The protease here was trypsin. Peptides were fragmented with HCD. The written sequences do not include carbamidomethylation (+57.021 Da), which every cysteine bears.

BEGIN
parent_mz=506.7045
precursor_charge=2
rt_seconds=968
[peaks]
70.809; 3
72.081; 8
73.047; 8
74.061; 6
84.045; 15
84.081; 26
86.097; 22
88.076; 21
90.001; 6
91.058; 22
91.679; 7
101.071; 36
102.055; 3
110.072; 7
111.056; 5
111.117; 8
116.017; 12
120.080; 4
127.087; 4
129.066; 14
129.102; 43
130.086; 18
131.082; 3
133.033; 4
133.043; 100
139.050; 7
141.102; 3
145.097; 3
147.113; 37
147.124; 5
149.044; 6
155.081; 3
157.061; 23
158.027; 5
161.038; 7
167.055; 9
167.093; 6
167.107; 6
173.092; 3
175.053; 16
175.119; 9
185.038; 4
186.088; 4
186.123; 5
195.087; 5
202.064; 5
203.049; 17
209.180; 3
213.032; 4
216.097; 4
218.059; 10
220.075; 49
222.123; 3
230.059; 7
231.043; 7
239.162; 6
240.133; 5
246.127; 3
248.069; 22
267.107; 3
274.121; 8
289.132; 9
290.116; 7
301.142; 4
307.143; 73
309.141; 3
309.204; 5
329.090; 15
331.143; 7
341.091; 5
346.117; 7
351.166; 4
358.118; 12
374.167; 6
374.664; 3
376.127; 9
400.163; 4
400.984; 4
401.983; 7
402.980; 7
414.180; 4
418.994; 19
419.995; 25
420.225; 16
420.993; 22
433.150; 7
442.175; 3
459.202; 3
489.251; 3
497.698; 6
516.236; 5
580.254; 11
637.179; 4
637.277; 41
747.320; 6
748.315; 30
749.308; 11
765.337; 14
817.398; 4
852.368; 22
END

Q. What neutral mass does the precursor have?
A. In daltons, 1011.394, from (m/z − 1.00728) × 2.

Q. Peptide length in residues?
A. 8 residues.

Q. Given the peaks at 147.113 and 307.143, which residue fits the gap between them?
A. Between the peaks lies a gap of 160.030, matching cysteine (C) with carbamidomethylation, for which the residue mass is 160.031.

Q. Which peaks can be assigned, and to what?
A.
84.05  imm. Q-NH3
84.08  imm. K-NH3
86.10  imm. L/I
101.07  imm. Q
129.10  y(1)-H2O
130.09  y(1)-NH3
133.04  a(1)
147.11  y(1)
186.09  internal QG
216.10  internal SQ
218.06  internal GC
220.08  a(2)
230.06  b(2)-H2O
246.13  internal CI-CO
248.07  b(2)
274.12  internal CI
289.13  y(2)-H2O
290.12  y(2)-NH3
307.14  y(2)
331.14  internal GCI
346.12  internal QGC
358.12  b(3)-H2O
376.13  b(3)
420.23  y(3)
433.15  b(4)
459.20  internal QGCI
497.70  precursor-H2O²⁺
580.25  y(4)
637.28  y(5)
748.32  y(6)-NH3
765.34  y(6)
852.37  y(7)

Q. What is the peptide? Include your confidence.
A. CSQGCICK
Confidence: 0.99

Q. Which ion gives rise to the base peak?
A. The m/z 133.043 peak is a(1), meaning the first residue (C), charge 1+, minus CO.